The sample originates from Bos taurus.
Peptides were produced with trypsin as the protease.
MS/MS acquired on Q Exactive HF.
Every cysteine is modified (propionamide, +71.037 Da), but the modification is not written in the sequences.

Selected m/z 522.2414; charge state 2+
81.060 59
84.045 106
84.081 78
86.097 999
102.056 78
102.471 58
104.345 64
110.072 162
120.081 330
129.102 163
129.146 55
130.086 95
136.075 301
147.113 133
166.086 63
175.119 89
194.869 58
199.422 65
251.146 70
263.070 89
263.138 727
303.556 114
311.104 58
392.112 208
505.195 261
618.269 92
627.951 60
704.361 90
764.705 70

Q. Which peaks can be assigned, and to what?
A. 84.045 = Imm-E-H2O; 86.097 = Imm-L/I; 102.056 = Imm-E; 120.081 = Imm-F; 136.075 = Imm-Y; 166.086 = y1; 263.070 = b2; 263.138 = y2; 392.112 = b3; 505.195 = b4

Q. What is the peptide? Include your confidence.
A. DM[Oxidation]ELIYPF
Posterior probability: 99%

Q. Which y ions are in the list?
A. y1 and y2.

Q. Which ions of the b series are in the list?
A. b2, b3 and b4.